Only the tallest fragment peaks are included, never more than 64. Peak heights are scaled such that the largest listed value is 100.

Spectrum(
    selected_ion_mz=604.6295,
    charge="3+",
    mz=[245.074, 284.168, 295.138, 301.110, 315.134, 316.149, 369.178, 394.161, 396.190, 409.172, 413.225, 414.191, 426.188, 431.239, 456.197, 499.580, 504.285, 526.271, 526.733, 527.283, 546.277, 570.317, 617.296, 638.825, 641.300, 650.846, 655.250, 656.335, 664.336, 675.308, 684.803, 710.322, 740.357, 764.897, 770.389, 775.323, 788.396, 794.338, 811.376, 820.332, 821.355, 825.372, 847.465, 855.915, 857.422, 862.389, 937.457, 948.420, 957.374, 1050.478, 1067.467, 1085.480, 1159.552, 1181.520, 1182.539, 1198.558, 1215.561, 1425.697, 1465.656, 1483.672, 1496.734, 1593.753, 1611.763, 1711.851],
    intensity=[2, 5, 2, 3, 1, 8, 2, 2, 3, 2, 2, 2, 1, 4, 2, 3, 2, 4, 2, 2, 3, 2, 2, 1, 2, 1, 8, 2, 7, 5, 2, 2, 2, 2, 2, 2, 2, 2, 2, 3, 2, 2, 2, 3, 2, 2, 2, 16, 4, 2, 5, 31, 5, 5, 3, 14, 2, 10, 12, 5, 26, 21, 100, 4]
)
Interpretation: TVDAGGLIHC[+57.0215]IEDFHK
Assignment confidence: confident
Other candidates: n/a
Mods: carbamidomethylation on C10 | Chemical formula: C79H122N22O25S | Calculated mass: 1810.8672 Da | Cleavages seen: 13 of 15 | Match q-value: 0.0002 | Protein match: Lipoma-preferred partner (LPP, Q93052) | Residues: 515-530 | Order taken from the database: H15-K16
Ions assigned: 284.168 y2, 431.239 y3, 546.277 y4, 675.308 y5, 788.396 y6, 948.420 y7, 1085.480 y8, 1198.558 y9, 656.335 y10++, 1425.697 y12, 1496.734 y13, 499.580 y13+++, 1611.763 y14, 855.915 y15++, 316.149 b3, 413.225 y3-H2O, 770.389 y6-H2O, 1067.467 y8-H2O, 1181.520 y9-NH3, 740.357 y13-NH3++, 1593.753 y14-H2O, 369.178 b4-H2O

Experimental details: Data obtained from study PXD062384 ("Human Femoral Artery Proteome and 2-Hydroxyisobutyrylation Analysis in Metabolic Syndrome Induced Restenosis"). The material is from Homo sapiens. Protease for the digest: trypsin. The peptides were measured on timsTOF Pro. Multiply charged fragments may be listed at their singly charged m/z, since the data were charge-deconvoluted.